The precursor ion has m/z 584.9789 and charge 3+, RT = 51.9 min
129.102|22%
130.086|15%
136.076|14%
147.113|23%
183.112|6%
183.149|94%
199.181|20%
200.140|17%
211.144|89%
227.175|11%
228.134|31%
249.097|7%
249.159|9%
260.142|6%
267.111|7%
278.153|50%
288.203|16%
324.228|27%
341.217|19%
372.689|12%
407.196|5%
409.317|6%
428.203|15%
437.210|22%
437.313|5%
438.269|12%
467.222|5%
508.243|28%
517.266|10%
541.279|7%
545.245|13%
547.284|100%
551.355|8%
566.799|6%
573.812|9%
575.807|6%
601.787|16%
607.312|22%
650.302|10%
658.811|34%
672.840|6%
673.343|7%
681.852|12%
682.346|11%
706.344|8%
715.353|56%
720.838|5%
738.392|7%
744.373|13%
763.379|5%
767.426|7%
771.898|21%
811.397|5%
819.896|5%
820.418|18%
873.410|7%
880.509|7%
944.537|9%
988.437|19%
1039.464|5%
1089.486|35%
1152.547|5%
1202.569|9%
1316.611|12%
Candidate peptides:
1. LPLLNLTDEHVTEMK - confident
Modified residues: none | Elemental formula: C77H129N19O25S | Precursor mass error: +1.2 ppm | Matched intensity: 87% | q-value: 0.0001 | Protein: N-acetylneuraminate lyase (PSYICH_LOCUS7811, A0A9P0CSU4) | Location: 279-293 | Protein's organism: Psylliodes chrysocephalus | Observed mass: 1751.915 Da | Order not shown by the fragments: none
Annotation:
547.28,y14+++
183.15,a2
211.14,b2
715.35,y12++
278.15,y2
1089.49,y9
658.81,y11++
228.13,internal LN
508.24,y4
324.23,b3
147.11,y1
607.31,y5
437.21,y7++
129.10,y1-H2O
771.90,y13++
199.18,internal LL-CO
341.22,internal LLN
988.44,y8
820.42,y14++
200.14,internal LN-CO
601.79,y10++
428.20,y7-H2O++
130.09,y1-NH3
545.25,y9++
744.37,y6
372.69,y6++
438.27,internal PLLN
1316.61,y11
227.18,internal LL
650.30,y11-NH3++
1202.57,y10
573.81,b10++
551.36,b5
706.34,y12-H2O++
880.51,b8
738.39,b13++
873.41,y7
267.11,internal EH
249.10,internal EH-H2O
260.14,y2-H2O
409.32,a4
763.38,y13-NH3++
437.31,b4
407.20,y3
467.22,internal EHVT

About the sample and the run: Taxonomy: Psylliodes chrysocephalus. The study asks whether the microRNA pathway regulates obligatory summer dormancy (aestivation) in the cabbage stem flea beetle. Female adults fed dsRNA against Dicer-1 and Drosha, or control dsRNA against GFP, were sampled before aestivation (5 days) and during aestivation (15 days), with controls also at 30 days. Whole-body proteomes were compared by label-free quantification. Experimental condition: material: whole body, adult females (pool of 4). Digested with trypsin. Spectra from Q Exactive, fragmentation method HCD.